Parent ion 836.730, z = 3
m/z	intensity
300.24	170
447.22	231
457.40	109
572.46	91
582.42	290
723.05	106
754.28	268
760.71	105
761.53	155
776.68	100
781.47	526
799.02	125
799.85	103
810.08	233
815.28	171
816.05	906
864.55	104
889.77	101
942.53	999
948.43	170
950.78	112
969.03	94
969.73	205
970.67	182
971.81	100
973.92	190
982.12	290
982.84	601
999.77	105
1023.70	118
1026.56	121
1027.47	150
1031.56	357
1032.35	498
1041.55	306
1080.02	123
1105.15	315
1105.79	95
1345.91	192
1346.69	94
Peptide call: [Acetyl]-ADAFVGTWKLVDSKNFDDYM[Oxidation]K, 90%
Mods: acetylation on the N-terminus and oxidation on M20 | Elemental formula: C114H166N26O36S | Cleavages seen: 8 of 20 | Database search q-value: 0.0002 | Protein: Fatty acid-binding protein, heart (Fabp3, P11404) | Protein positions: 2-22 | Organism: Mus musculus | Observed mass: 2507.168 Da
Marked peaks: 1031.56 = y17^2; 1105.15 = y18^2; 582.42 = y9^2; 982.12 = y16^2; 810.08 = y13^2; 447.22 = b4; 1345.91 = b12; 300.24 = b3; 948.43 = y7; 1026.56 = b18^2; 457.40 = y3; 969.03 = b17^2; 572.46 = y4

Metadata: The sample material stems from Mus musculus. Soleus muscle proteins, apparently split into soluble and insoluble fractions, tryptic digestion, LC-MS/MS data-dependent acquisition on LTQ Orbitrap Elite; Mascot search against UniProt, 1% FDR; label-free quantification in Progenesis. Digestion was done with trypsin. Mass spectrometer: LTQ Orbitrap Elite. Fragmentation method: CID. Expect fragment mass errors of up to 0.5 m/z.